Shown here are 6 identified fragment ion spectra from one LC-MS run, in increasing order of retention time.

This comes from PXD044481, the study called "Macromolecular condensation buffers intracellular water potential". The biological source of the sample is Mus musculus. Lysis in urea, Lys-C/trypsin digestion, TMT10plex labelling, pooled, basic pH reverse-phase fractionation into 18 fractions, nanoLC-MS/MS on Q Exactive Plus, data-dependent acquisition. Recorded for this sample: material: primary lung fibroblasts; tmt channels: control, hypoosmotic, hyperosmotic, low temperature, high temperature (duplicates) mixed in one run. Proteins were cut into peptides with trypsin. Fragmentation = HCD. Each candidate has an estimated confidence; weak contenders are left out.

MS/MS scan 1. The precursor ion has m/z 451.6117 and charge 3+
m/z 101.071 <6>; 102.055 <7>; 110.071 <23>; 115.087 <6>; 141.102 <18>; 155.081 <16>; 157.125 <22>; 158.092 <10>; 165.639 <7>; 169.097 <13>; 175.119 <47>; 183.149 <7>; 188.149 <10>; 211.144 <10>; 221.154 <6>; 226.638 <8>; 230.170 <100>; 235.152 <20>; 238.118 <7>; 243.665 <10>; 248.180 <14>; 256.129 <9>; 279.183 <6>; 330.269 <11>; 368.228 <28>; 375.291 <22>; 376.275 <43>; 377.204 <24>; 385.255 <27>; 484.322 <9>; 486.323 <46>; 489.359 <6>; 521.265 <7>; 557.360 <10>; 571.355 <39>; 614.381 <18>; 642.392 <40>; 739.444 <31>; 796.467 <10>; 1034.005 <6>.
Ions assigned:
- 175.119: y1
- 385.255: y3
- 484.322: y4
- 571.355: y5
- 642.392: y6
- 739.444: y7
- 796.467: y8
- 486.323: b2
- 243.665: b2 2+
- 557.360: b3
- 279.183: b3 2+
- 614.381: b4
- 158.092: y1-NH3
- 368.228: y3-NH3
- 235.152: b2-NH3 2+
- 330.269: a1
- 141.102: internal PA-CO
- 155.081: internal GP
- 169.097: internal PA
- 183.149: internal PL-CO
- 211.144: internal PL
- 238.118: internal PAS-H2O
- 256.129: internal PAS
- 101.071: imm. Q
- 230.170: cleaved tag
Peptide: K(+229.16)QAGPASVPLR (0.85); or (+229.16)-KQAGPASVPLR (0.15)
Positional isomers that this scan does not fully resolve.
Mods: a TMT 6/10/11-plex tag on K1
Explained intensity: 72%
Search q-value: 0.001

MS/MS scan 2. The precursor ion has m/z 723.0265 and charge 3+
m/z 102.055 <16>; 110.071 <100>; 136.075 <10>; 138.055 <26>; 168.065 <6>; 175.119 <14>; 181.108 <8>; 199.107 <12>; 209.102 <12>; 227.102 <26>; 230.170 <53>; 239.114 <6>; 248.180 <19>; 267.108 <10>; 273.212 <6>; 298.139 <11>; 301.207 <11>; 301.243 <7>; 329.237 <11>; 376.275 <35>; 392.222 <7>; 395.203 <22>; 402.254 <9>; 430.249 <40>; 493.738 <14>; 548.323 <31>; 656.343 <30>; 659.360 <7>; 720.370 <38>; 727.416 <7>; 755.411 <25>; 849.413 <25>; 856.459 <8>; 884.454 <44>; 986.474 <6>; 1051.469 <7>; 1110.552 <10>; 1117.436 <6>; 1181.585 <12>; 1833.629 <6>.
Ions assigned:
- 376.275: y1
- 548.323: y3
- 720.370: y5
- 849.413: y6
- 986.474: y7
- 493.738: y7 2+
- 301.207: b1
- 430.249: b2
- 656.343: b4
- 755.411: b5
- 884.454: b6
- 1110.552: b8
- 1181.585: b9
- 273.212: a1
- 402.254: a2
- 727.416: a5
- 856.459: a6
- 181.108: internal AH-CO
- 199.107: internal EP-CO
- 209.102: internal AH
- 227.102: internal EP
- 239.114: internal HE-CO
- 267.108: internal HE
- 298.139: internal PEA
- 102.055: imm. E
- 110.071: imm. H
- 230.170: cleaved tag
Peptide: (+229.16)-AEPEVEPEAHEGDGDK(+229.16) (0.90)
Mods: a TMT 6/10/11-plex tag on the N-terminus and a TMT 6/10/11-plex tag on K16
Explained intensity: 80%
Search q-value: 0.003

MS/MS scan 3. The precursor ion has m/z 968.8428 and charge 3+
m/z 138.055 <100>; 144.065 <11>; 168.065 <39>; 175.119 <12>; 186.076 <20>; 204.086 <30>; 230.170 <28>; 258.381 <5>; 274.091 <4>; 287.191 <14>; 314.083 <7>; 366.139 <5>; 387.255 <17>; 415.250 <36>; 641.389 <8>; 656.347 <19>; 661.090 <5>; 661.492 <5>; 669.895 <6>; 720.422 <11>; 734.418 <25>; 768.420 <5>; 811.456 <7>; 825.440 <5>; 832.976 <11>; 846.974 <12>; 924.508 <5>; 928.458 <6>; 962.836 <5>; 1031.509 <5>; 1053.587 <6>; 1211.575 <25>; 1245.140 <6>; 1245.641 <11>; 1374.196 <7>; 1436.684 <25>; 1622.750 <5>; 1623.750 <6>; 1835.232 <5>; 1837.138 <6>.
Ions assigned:
- 175.119: y1
- 656.347: y7
- 928.458: y10
- 1211.575: y13
- 1436.684: y16
- 1622.750: y18
- 1245.140: y25 2+
- 287.191: b1
- 415.250: b2
- 768.420: b6
- 825.440: b7
- 924.508: b8
- 641.389: b9 2+
- 669.895: b10 2+
- 734.418: b11 2+
- 811.456: b13 2+
- 846.974: b14 2+
- 387.255: a2
- 962.836: parent-NH3 3+
- 230.170: cleaved tag
- 1245.641: y25 2+ 13C
- 1623.750: y18 13C
Peptide: (+229.16)-GQPGAQGVK(+229.16)GEPGAPGENGTPGQAGAR picked at isotope +1 (0.99)
Mods: a TMT 6/10/11-plex tag on the N-terminus and a TMT 6/10/11-plex tag on K9
Explained intensity: 51%
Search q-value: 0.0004

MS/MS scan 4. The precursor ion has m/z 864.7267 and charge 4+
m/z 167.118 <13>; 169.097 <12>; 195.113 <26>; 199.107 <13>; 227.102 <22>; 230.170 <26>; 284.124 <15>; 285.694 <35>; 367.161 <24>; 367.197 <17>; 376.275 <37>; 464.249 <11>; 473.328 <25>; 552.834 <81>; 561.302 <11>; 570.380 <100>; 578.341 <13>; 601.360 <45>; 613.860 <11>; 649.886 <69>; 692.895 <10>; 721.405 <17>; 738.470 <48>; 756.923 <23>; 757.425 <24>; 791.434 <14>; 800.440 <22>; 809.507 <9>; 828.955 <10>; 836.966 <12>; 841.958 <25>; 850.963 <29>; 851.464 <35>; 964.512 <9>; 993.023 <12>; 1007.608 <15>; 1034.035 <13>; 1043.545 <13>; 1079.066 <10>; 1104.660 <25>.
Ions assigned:
- 376.275: y1
- 473.328: y2
- 570.380: y3
- 285.694: y3 2+
- 738.470: y5
- 809.507: y6
- 1007.608: y8
- 1104.660: y9
- 552.834: y9 2+
- 601.360: y10 2+
- 649.886: y11 2+
- 828.955: y15 2+
- 578.341: b7 2+
- 613.860: b8 2+
- 692.895: b10 2+
- 721.405: b11 2+
- 756.923: b12 2+
- 800.440: b13 2+
- 850.963: b14 2+
- 791.434: b13-H2O 2+
- 841.958: b14-H2O 2+
- 1034.035: b18-H2O 2+
- 167.118: internal PP-CO
- 169.097: internal AP
- 195.113: internal PP
- 199.107: internal TP
- 227.102: internal PE
- 284.124: internal PEG
- 367.197: internal TAPP
- 464.249: internal PPPTA
- 561.302: internal PPPPTA
- 230.170: cleaved tag
- 757.425: b12 2+ 13C
- 851.464: b14 2+ 13C
Peptide: (+229.16)-EEGK(+229.16)GPVAGTGASTPEGTAPPPPTAPAPPK(+229.16) picked at isotope +2 (0.99)
Mods: a TMT 6/10/11-plex tag on the N-terminus, a TMT 6/10/11-plex tag on K4 and a TMT 6/10/11-plex tag on K30
Explained intensity: 92%
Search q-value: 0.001

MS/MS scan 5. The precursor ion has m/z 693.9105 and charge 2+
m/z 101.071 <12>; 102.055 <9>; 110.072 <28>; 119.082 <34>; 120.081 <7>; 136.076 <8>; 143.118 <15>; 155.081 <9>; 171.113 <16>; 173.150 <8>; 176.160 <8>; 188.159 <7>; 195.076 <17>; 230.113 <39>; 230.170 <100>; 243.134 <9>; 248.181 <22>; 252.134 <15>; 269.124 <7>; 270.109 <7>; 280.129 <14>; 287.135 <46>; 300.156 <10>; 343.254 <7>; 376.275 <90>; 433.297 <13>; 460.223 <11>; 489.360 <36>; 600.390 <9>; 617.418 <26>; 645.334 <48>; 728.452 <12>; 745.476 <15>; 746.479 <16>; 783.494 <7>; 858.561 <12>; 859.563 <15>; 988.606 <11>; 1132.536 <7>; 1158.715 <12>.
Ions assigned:
- 376.275: y1
- 489.360: y2
- 617.418: y3
- 745.476: y4
- 858.561: y5
- 230.113: b2
- 287.135: b3
- 600.390: y3-NH3
- 728.452: y4-NH3
- 269.124: b3-H2O
- 270.109: b3-NH3
- 300.156: internal GLE
- 101.071: imm. Q
- 102.055: imm. E
- 230.170: cleaved tag
Peptide: TQGLELQQIK(+229.16) (0.99)
Mods: a TMT 6/10/11-plex tag on K10
Explained intensity: 54%
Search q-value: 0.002

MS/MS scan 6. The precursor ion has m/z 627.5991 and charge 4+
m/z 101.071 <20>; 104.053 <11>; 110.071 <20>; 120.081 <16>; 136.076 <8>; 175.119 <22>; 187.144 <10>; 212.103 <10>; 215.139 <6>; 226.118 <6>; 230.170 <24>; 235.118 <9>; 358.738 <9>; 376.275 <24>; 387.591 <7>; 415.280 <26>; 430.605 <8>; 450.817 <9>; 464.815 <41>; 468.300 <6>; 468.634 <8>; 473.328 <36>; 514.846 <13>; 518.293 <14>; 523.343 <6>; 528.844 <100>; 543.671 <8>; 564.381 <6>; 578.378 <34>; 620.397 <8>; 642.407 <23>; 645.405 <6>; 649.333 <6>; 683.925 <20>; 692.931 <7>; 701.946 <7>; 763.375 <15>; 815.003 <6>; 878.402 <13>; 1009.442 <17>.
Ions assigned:
- 175.119: y1
- 518.293: y4
- 649.333: y5
- 763.375: y6
- 878.402: y7
- 1009.442: y8
- 358.738: b2 2+
- 415.280: b3 2+
- 464.815: b4 2+
- 528.844: b5 2+
- 578.378: b6 2+
- 642.407: b7 2+
- 692.931: b8 2+
- 683.925: b8-H2O 2+
- 187.144: internal TL-CO
- 215.139: internal TL
- 101.071: imm. Q
- 104.053: imm. M
- 230.170: cleaved tag
Peptide: (+229.16)-K(+229.16)ELVQVQTLMDNMTLER picked at isotope +1 (0.99)
Mods: a TMT 6/10/11-plex tag on the N-terminus and a TMT 6/10/11-plex tag on K1
Explained intensity: 65%
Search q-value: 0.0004